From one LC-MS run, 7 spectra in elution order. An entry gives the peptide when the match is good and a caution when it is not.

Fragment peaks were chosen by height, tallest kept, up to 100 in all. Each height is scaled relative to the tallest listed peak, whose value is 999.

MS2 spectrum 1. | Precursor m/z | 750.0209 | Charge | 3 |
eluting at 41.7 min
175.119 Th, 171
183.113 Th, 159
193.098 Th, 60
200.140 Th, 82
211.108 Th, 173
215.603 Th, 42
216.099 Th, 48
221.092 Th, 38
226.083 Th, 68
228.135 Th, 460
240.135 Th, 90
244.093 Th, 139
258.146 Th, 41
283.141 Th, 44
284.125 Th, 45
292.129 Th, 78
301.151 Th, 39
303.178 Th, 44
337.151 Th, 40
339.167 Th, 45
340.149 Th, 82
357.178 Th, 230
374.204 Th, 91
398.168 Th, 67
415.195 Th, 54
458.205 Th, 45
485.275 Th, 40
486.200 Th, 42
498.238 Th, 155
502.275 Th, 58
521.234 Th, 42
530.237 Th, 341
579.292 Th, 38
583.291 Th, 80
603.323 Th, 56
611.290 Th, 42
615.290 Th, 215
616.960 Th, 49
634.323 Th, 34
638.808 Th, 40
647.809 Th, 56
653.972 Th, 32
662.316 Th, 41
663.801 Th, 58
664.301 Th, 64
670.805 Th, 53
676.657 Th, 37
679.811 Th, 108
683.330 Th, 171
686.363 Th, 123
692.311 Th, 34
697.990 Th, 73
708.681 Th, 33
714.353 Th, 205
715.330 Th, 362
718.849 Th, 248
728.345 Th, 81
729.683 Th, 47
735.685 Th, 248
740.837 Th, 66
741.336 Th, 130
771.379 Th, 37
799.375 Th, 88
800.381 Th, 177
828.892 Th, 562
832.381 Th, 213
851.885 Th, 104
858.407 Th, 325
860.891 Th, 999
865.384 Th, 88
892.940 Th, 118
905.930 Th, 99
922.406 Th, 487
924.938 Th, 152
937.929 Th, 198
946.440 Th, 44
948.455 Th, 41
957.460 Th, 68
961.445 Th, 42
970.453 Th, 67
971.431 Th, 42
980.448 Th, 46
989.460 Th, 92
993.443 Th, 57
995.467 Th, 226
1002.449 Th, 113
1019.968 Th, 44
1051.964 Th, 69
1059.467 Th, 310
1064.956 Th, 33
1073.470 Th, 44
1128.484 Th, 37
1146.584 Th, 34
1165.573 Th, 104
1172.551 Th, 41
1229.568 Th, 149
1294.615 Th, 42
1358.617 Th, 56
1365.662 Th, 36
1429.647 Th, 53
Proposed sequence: LNEK(carb)GYAAEGLHGDM(ox)TQAQR
Confidence: fairly confident, 90%
Close rivals: none found
Calculated monoisotopic mass: 2247.0338 Da | Matched intensity: 71% | Neutral mass: 2247.041 Da | Order not shown by the fragments: L1-N2, Y6-A7, D14-M15
Assigned peaks: y1 = 175.12; y2 = 303.18; y4 = 502.28; y5 = 603.32; y7 = 865.38; y8 = 922.41; y9 = 1059.47; y9++ = 530.24; y10 = 1172.55; y11 = 1229.57; y11++ = 615.29; y12 = 1358.62; y12++ = 679.81; y13 = 1429.65; y13++ = 715.33; y15++ = 832.38; y16++ = 860.89; y17++ = 946.44; b2 = 228.14; b3 = 357.18; b17++ = 937.93; y6-CH4SO = 686.36; y8-CH4SO = 858.41; y9-CH4SO = 995.47; y9-CH4SO++ = 498.24; y9-H2O++ = 521.23; y11-CH4SO = 1165.57; y11-CH4SO++ = 583.29; y12-CH4SO = 1294.62; y12-CH4SO++ = 647.81; y12-H2O++ = 670.81; y15-CH4SO++ = 800.38; y16-CH4SO++ = 828.89; y16-H2O++ = 851.89; b2-NH3 = 211.11; b3-H2O = 339.17; b3-NH3 = 340.15; b9-NH3 = 1002.45; b13-H2O = 1365.66; b13-H2O++ = 683.33; b14-NH3++ = 741.34; a2 = 200.14; int(GY-CO) = 193.10; int(NE-CO) = 216.10; int(GY) = 221.09; int(NE-H2O) = 226.08; int(NE) = 244.09; int(EK(carb)-H2O) = 283.14; int(GYA) = 292.13; int(EK(carb)) = 301.15; int(NEK(carb)) = 415.20

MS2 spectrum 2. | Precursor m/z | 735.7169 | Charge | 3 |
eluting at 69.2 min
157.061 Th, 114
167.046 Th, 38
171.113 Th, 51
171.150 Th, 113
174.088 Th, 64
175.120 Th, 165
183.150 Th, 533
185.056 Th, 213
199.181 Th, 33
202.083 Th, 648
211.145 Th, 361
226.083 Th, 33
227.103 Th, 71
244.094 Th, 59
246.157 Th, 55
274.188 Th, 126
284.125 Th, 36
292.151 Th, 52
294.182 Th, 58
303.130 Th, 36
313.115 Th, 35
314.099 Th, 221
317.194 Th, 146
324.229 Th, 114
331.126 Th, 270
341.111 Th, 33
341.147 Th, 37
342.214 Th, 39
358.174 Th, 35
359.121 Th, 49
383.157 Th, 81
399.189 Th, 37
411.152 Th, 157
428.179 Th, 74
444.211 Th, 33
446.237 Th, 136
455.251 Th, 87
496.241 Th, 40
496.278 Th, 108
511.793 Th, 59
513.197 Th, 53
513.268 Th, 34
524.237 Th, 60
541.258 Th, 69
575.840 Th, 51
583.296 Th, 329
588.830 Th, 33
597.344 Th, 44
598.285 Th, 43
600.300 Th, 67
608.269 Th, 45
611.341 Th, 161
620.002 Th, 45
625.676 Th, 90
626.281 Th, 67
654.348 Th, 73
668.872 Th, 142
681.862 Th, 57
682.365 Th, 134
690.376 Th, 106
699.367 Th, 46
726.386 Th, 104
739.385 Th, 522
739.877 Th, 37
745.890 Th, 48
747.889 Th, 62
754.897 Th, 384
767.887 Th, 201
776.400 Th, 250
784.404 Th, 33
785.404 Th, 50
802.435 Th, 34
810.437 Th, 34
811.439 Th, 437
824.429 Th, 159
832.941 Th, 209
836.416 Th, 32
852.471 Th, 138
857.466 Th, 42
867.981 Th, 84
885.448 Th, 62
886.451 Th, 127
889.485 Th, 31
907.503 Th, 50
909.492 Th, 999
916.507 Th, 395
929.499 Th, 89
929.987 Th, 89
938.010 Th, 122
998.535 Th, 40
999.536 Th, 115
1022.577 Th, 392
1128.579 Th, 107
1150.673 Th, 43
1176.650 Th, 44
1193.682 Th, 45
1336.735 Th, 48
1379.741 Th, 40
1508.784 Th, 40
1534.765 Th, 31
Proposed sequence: SNEPILGDGEK(carb)IGLGVHEAAR
Confidence: fairly confident, 85%
Close rivals: other (doubtful, 15%)
Calculated monoisotopic mass: 2204.1186 Da | Matched intensity: 68% | Neutral mass: 2204.129 Da | Order not shown by the fragments: S1-N2, G9-E10
Assigned peaks: y1 = 175.12; y2 = 246.16; y3 = 317.19; y4 = 446.24; y5 = 583.30; y5++ = 292.15; y6 = 682.37; y7 = 739.39; y8 = 852.47; y9 = 909.49; y9++ = 455.25; y10 = 1022.58; y10++ = 511.79; y11 = 1193.68; y11++ = 597.34; y13 = 1379.74; y13++ = 690.38; y14++ = 747.89; y15++ = 776.40; y16++ = 832.94; y17++ = 889.49; y18++ = 938.01; y18+++ = 625.68; b2 = 202.08; b3 = 331.13; b4 = 428.18; b5 = 541.26; b6 = 654.35; y11-NH3 = 1176.65; y11-NH3++ = 588.83; y13-NH3++ = 681.86; y15-NH3 = 1534.77; y15-NH3++ = 767.89; y16-NH3++ = 824.43; y18-NH3++ = 929.50; b2-NH3 = 185.06; b3-H2O = 313.12; b3-NH3 = 314.10; b4-NH3 = 411.15; b5-NH3 = 524.24; a2 = 174.09; a3 = 303.13; a5 = 513.27; int(LG) = 171.11; int(PI-CO) = 183.15; int(PI) = 211.15; int(NE-H2O) = 226.08; int(EP) = 227.10; int(NE) = 244.09; int(PIL) = 324.23; int(NEP) = 341.15; int(K(carb)IG) = 342.21; int(GEK(carb)) = 358.17; int(GDGE) = 359.12; int(PILGD) = 496.28

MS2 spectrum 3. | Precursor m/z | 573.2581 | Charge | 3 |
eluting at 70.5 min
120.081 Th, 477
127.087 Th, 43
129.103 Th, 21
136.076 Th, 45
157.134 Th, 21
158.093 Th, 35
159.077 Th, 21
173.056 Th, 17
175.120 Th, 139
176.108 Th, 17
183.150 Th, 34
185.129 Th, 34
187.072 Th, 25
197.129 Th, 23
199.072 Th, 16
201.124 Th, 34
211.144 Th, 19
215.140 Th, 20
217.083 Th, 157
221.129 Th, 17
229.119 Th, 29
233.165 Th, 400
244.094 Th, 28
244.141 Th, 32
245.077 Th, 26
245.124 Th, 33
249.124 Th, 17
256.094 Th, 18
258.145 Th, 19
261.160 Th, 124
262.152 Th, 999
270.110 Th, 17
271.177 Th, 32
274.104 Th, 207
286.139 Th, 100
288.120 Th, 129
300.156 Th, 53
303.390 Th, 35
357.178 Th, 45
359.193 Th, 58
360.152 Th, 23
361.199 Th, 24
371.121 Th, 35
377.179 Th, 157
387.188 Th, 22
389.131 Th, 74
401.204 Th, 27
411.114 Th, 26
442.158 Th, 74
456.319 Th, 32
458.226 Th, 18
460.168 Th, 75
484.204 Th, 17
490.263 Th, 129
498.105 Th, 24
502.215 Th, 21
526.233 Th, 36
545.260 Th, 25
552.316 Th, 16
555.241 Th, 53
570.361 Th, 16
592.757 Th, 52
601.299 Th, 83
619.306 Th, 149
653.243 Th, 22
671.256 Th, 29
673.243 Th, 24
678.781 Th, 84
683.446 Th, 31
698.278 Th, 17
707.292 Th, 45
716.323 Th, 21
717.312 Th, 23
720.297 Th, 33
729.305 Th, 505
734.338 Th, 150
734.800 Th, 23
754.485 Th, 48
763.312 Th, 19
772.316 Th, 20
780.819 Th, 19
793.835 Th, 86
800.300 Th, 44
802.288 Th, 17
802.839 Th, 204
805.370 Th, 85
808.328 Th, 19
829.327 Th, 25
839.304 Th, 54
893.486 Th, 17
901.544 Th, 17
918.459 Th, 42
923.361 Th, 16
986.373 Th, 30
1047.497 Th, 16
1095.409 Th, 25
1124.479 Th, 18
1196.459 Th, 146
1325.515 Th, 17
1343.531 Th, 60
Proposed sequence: IFTGDDELADELDSR with a sodium ion in place of a proton (+21.982 Da) (unlocalised)
Confidence: fairly confident, 90%
Close rivals: none found
Neutral mass: 1716.752 Da
Assigned peaks: y1 = 175.12; y2 = 262.15; y3 = 377.18; y4 = 490.26; y5 = 619.31; y6 = 734.34; y7 = 805.37; y8 = 918.46; y9 = 1047.50; y10++ = 592.76; y12++ = 678.78; y13++ = 729.31; y14++ = 802.84; b2 = 261.16; y1-NH3 = 158.09; y2-H2O = 244.14; y2-NH3 = 245.12; y3-NH3 = 360.15; y5-H2O = 601.30; y6-H2O = 716.32; y6-NH3 = 717.31; y13-H2O++ = 720.30; y14-H2O++ = 793.84; a2 = 233.17; int(LA-CO) = 157.13; int(TG) = 159.08; int(GD) = 173.06; int(LA) = 185.13; int(AD) = 187.07; int(LD-CO) = 201.12; int(DE-CO) = 217.08; int(FT-CO) = 221.13; int(LD) = 229.12; int(DE) = 245.08; int(FT) = 249.12; int(TGD-H2O) = 256.09; int(TGD) = 274.10; int(LAD) = 300.16; int(TGDD(na)) = 411.11; Imm-F = 120.08

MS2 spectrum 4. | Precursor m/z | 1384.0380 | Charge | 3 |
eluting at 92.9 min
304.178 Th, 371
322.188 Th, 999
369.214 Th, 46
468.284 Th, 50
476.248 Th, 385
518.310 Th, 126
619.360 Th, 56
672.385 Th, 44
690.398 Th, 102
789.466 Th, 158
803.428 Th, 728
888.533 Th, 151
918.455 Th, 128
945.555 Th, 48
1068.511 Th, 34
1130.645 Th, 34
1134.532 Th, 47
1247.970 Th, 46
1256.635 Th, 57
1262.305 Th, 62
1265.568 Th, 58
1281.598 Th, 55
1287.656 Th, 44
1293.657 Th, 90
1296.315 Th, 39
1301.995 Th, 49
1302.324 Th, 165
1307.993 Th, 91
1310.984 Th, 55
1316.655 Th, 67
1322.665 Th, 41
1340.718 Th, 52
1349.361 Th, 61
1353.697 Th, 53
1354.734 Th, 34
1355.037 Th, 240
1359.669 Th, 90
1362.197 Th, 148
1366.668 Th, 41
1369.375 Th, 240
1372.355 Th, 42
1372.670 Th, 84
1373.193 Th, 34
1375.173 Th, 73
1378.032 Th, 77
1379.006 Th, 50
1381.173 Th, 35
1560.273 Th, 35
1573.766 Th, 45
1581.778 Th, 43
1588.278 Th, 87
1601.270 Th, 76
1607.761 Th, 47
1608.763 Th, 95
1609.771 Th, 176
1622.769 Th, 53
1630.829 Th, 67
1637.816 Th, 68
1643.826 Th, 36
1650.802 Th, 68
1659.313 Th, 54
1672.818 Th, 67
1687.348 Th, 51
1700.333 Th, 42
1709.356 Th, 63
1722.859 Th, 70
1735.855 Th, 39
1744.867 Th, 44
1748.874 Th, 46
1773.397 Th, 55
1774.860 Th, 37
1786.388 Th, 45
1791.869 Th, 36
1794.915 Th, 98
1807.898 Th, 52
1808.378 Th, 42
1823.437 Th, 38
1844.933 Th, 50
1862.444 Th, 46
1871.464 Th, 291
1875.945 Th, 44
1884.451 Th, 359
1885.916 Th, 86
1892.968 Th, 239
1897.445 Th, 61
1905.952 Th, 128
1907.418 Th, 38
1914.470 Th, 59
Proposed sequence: AIHPVTAVVGGQSKPLTEEEREELLK(cm)M(ox)SENLVDTAER
Confidence: doubtful, 15%
Close rivals: AIHPVTAVVGGQSK(cm)PLTEEEREELLKM(ox)SENLVDTAER (doubtful, 15%); other (leaning, 70%)
Localization is not certain.
Neutral mass: 4149.092 Da
Assigned peaks (best match): y4 = 476.25; y7 = 803.43; y35+++ = 1322.67; b3 = 322.19; b5 = 518.31; b6 = 619.36; b7 = 690.40; b8 = 789.47; b9 = 888.53; b10 = 945.56; b12 = 1130.65; y29-NH3++ = 1672.82; y32-H2O++ = 1807.90; y34-H2O++ = 1905.95; b3-H2O = 304.18; b7-H2O = 672.39; prec-H2O+++ = 1378.03; int(PVTA) = 369.21; int(PVTAV) = 468.28

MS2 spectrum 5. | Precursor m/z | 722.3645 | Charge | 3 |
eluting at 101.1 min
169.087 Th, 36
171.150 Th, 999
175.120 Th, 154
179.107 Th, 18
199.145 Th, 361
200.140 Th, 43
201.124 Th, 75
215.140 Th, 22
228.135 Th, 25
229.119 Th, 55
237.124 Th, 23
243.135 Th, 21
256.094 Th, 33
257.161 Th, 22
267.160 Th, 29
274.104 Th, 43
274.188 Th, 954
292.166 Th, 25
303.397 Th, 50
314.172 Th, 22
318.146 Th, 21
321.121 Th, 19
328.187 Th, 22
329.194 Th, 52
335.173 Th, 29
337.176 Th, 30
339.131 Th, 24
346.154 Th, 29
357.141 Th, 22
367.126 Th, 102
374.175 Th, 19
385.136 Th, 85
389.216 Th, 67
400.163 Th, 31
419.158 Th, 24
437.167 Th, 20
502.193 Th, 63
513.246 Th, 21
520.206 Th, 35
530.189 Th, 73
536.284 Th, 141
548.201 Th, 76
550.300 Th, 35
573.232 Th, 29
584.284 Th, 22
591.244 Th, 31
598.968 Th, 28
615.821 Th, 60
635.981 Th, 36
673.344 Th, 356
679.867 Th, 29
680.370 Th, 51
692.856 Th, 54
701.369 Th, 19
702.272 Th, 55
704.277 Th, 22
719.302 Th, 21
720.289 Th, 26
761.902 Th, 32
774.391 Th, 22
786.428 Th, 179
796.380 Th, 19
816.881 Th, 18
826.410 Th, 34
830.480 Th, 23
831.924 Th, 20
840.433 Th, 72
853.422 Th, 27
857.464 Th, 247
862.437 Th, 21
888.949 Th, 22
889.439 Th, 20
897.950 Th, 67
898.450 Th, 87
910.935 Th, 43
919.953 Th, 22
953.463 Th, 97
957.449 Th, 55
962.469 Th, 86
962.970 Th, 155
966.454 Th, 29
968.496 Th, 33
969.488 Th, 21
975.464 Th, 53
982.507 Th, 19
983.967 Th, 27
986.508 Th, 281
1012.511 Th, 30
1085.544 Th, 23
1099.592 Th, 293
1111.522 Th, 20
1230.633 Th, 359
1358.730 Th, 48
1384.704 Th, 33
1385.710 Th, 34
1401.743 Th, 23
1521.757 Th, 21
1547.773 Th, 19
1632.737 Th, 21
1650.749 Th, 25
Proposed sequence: unknown
Neutral mass: 2164.072 Da

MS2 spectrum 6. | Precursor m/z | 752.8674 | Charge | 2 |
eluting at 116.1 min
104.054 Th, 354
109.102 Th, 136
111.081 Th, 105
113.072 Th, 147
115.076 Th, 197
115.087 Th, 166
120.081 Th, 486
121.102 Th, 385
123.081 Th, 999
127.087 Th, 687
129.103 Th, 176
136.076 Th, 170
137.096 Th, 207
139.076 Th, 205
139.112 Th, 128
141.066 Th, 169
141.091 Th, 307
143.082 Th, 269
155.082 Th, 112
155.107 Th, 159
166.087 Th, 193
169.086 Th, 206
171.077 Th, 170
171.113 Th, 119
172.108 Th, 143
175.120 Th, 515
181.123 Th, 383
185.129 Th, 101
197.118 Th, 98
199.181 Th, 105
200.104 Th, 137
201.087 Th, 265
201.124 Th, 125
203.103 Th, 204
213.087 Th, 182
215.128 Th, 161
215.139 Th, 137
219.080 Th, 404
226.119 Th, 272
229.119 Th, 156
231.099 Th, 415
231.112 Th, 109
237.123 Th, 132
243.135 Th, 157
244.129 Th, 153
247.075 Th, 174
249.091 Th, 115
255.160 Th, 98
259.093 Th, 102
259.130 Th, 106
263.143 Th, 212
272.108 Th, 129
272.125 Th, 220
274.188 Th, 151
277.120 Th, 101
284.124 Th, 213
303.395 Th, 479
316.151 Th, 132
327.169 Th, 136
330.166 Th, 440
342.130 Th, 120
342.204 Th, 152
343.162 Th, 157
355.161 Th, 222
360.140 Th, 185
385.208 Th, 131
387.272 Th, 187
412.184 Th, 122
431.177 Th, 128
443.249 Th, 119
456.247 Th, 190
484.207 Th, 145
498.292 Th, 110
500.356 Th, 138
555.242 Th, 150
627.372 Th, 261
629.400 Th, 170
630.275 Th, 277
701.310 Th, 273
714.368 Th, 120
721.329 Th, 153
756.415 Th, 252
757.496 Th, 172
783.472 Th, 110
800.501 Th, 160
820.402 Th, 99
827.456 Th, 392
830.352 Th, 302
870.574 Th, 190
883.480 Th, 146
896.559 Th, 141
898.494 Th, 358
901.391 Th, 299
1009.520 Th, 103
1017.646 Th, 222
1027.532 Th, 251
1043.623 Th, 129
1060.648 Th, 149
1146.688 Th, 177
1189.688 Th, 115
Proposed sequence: AATE(cam)EAAEALIDML
Confidence: doubtful, 20%
Close rivals: AATEE(cam)AAEALIDML (doubtful, 15%); other (leaning, 65%)
Localization is not certain.
Neutral mass: 1503.720 Da
Assigned peaks (best match): y2 = 263.14; b2 = 143.08; b3 = 244.13; b6 = 630.28; b7 = 701.31; b8 = 830.35; b9 = 901.39; b3-H2O = 226.12; b4-H2O = 412.18; a2 = 115.09; Imm-M = 104.05

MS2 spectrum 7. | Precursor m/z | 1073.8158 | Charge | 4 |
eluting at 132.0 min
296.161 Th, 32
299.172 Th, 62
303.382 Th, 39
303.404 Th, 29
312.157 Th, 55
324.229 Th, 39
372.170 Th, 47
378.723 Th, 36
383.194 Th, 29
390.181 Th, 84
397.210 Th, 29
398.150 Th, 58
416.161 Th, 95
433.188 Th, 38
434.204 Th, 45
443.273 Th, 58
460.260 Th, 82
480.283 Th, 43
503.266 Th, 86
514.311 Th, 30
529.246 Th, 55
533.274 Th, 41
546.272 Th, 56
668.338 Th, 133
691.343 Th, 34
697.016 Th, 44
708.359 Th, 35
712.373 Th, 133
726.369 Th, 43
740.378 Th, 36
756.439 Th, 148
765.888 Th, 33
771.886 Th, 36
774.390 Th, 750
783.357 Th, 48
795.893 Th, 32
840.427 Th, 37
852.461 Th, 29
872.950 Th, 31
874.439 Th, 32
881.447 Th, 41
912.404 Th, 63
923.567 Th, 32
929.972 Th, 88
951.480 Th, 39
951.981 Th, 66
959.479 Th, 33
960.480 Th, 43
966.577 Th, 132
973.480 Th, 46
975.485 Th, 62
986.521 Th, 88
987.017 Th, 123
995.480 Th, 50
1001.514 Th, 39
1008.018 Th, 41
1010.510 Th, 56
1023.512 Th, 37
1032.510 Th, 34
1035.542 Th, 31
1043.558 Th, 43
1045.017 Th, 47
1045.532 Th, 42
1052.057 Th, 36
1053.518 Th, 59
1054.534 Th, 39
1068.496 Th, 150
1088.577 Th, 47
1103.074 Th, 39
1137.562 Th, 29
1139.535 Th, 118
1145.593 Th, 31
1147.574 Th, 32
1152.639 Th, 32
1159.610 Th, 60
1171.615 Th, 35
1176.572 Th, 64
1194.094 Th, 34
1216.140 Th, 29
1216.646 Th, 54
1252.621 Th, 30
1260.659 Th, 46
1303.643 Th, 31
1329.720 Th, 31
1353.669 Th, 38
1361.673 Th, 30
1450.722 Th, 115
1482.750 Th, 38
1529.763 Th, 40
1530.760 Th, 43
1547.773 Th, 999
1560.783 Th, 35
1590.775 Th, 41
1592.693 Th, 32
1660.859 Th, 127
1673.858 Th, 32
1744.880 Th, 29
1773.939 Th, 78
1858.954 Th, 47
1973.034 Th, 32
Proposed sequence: M(ox)SK(lac)IPLIC(cam)IDPHETPTSVLANIILPPTIAGVEDTGTAYR
Confidence: doubtful, 35%
Close rivals: other (leaning, 65%)
Neutral mass: 4291.234 Da
Assigned peaks: y6 = 668.34; y7 = 783.36; y8 = 912.40; y10 = 1068.50; y11 = 1139.54; y12 = 1252.62; y13 = 1353.67; y14 = 1450.72; y15 = 1547.77; y15++ = 774.39; y16 = 1660.86; y17 = 1773.94; y34+++ = 1216.65; b18++ = 1054.53; y15-H2O = 1529.76; y15-NH3 = 1530.76; int(PPT) = 296.16; int(LAN) = 299.17; int(IPL) = 324.23; int(PPTIA) = 480.28; int(PLIC(cam)ID) = 712.37

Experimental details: Biological source: Methanococcus maripaludis. Recorded for this sample: strain: JJ (DSM 2067); genome: CP026606; material: cells; medium: McSe medium. Protease used: trypsin. The instrument in this experiment was Q Exactive; ions were fragmented by HCD.